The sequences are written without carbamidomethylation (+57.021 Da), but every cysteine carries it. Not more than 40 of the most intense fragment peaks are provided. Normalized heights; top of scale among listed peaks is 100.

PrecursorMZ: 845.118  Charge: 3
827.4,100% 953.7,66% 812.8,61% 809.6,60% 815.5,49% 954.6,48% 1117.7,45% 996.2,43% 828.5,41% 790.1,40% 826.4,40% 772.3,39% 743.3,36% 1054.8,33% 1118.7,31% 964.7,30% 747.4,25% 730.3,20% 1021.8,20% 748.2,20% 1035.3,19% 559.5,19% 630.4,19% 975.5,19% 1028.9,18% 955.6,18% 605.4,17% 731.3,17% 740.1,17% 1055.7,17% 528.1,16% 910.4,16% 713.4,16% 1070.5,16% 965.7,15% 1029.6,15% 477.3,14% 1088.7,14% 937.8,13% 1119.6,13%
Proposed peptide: SSAFVIDIGASGCNVTPIIDGIVVK picked at isotope +1
Estimated probability: 0.90
Competing matches: nothing close
PTMs: only the fixed ones
Backbone bonds with an ion: 5 of 24
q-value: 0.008
Protein's organism: Saccharomyces cerevisiae
Order taken from the database: S1-F4, V5-I6, D7-V15, P17-I19, D20-K25
Matched peaks: 477.3 [y9^2], 528.1 [y10^2], 605.4 [b6], 630.4 [y6], 740.1 [b15^2], 743.3 [y7 or y14^2], 953.7 [y9], 954.6 [y9 13C], 964.7 [y19^2], 1054.8 [y10], 1055.7 [y10 13C], 1070.5 [y21^2]

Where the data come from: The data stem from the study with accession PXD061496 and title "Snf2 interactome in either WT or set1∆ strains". The specimen is from Saccharomyces cerevisiae. Sample details: material: Snf2-GFP affinity purification; extract: GFP nanobody pull-down, in-gel trypsin digest. The proteins underwent trypsin digestion. Analysis was carried out on Orbitrap Fusion. Fragment tolerance: 0.5 m/z.